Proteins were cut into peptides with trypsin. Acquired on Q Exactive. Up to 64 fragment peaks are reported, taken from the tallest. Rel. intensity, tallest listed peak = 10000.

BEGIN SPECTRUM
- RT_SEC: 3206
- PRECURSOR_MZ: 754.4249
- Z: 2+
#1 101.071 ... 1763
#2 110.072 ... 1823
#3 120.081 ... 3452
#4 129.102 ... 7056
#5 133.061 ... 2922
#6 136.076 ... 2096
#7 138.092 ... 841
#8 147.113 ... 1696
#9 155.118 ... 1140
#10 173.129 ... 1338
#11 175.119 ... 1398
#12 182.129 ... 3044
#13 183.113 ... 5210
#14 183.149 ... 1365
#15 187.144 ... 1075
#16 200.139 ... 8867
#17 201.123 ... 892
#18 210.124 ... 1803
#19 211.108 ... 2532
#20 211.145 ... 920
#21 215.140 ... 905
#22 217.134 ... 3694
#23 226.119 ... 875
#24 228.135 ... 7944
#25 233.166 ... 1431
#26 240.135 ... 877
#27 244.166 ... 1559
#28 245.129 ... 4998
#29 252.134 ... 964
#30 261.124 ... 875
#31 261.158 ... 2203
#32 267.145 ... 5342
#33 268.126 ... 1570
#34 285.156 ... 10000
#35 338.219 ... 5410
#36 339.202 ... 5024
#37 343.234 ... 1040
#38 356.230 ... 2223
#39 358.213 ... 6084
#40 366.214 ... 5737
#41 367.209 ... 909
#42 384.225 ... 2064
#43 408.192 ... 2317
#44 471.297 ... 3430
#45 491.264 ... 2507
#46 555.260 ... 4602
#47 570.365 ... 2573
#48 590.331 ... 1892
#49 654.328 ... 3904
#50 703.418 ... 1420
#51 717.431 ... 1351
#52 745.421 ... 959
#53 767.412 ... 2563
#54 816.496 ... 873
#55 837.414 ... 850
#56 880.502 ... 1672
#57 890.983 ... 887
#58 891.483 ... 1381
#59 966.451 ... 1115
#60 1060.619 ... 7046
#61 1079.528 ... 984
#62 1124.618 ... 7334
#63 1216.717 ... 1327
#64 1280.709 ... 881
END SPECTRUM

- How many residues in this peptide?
  A total of 13 residues.

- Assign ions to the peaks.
  y1 = 147.113, y2 = 261.158, y3 = 408.192, y4 = 555.260, y5 = 654.328, y6 = 767.412, y7 = 880.502, y9 = 1124.618, y11 = 1280.709, b2 = 228.135, b3 = 285.156, b4 = 384.225, y1-H2O = 129.102, y4-CH4SO = 491.264, y5-CH4SO = 590.331, y6-CH4SO = 703.418, y7-CH4SO = 816.496, y9-CH4SO = 1060.619, y11-CH4SO = 1216.717, b2-H2O = 210.124, b2-NH3 = 211.108, b3-H2O = 267.145, b3-NH3 = 268.126, b4-H2O = 366.214, a1 = 101.071, a2 = 200.139, a4 = 356.230, precursor-H2O++ = 745.421, int PF-CO = 217.134, int PF = 245.129, int PFI = 358.213, int PFII = 471.297, int PFIIV = 570.365, int PFIIVF = 717.431, imm. F = 120.081

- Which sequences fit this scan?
  1. QVGVPFIIVFM[+15.9949]NK (near certain)

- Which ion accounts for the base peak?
  The peak at m/z 285.156 is b3: the first 3 residues (QVG), charge 1+.

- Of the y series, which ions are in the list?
  y1, y2, y3, y4, y5, y6, y7, y9 and y11.

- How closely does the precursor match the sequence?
  Theoretical m/z 754.4207; mass error +5.6 ppm.

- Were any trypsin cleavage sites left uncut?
  No site was missed.